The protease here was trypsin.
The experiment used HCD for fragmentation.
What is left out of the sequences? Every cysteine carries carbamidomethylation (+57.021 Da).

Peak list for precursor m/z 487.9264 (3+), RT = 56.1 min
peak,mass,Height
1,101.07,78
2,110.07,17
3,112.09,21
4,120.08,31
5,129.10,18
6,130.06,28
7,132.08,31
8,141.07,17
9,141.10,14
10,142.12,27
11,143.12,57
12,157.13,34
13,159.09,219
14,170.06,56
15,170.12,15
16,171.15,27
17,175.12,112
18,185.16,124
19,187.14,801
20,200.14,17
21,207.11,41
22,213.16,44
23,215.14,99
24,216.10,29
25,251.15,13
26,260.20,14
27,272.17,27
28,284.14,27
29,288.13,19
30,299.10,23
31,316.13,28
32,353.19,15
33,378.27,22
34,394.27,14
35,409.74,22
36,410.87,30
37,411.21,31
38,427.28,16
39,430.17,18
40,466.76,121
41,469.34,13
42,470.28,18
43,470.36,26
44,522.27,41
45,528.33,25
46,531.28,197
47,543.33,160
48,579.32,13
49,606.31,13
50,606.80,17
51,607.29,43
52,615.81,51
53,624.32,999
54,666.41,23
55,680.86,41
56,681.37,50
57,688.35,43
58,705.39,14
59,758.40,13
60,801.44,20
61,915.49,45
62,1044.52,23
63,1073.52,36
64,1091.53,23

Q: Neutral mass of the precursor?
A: It is 1460.757 Da, since (m/z − 1.00728) × 3 gives that value.

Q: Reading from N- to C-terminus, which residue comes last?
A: Arginine, i.e. R.

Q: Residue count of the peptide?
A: 11 residues.

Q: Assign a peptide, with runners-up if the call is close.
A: {"TLWENLCTIRR": "confident, 99%"}

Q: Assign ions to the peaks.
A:
- y9(2+), 624.32
- a2, 187.14
- immonium W, 159.09
- y8(2+), 531.28
- y7(2+), 466.76
- y1, 175.12
- b2, 215.14
- y9-NH3(2+), 615.81
- y10(2+) M+1, 681.37
- y7-NH3, 915.49
- y5-NH3, 688.35
- y8-H2O(2+), 522.27
- y10(2+), 680.86
- internal-WE, 316.13
- y4-NH3, 528.33
- y8-NH3, 1044.52
- y6(2+), 409.74
- immonium R-NH3, 112.09
- y6-NH3, 801.44
- internal-WE-CO, 288.13
- internal-WEN, 430.17
- y3-NH3, 427.28
- y5(2+), 353.19
- y5, 705.39

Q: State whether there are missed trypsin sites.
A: 1 in total, after R10.